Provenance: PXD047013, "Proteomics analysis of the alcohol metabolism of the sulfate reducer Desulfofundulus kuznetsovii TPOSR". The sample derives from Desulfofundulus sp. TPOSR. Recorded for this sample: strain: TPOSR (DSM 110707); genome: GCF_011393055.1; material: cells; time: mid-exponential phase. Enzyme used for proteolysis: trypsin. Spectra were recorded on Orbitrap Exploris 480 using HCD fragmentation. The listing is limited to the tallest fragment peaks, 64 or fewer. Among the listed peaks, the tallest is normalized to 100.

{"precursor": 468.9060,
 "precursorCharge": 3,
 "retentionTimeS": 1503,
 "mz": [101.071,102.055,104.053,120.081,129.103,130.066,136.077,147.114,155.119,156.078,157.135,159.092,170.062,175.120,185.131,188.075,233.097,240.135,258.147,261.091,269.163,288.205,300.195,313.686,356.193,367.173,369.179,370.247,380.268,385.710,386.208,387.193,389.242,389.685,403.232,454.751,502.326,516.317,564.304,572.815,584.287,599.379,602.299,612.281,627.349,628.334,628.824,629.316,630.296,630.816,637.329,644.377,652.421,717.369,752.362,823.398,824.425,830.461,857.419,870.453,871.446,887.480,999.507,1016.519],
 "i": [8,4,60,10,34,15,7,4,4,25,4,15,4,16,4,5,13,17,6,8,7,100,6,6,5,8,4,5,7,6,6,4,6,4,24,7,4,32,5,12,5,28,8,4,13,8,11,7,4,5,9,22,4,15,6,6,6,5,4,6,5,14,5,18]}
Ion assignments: y1+ +R = 175.120, y2+ +I = 288.205, y3+ +D = 403.232, y4+ +L = 516.317, y5+ +Q = 644.377, y6+ +W = 830.461, y7+ +G = 887.480, y8+ +E = 1016.519, y9++ +K = 572.815, y10++ +E = 637.329, b2+ +ME = 261.091, y3-NH3+ = 386.208, y5-NH3+ = 627.349, y5-H2O++ = 313.686, y7-NH3+ = 870.453, y8-NH3+ = 999.507, y9-NH3++ = 564.304, y10-H2O++ = 628.334, y10-NH3++ = 628.824, a2+ = 233.097, EK-H2O internal = 240.135, EK internal = 258.147, EKE-H2O internal = 369.179, EKE internal = 387.193, imm. Q = 101.071, imm. E = 102.055, imm. M = 104.053, imm. W = 159.092
Best hit: MEKEGWQLDIR
Confidence: 99%
Elemental formula: C61H97N17O19S
Calculated monoisotopic mass: 1403.6867 Da
Error: +6.7 ppm
Matched intensity: 61%
Bonds covered: 10 of 10
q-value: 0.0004
Neutral mass: 1403.696 Da
Termini: one end was not made by the enzyme
Residues whose order the peaks leave open: none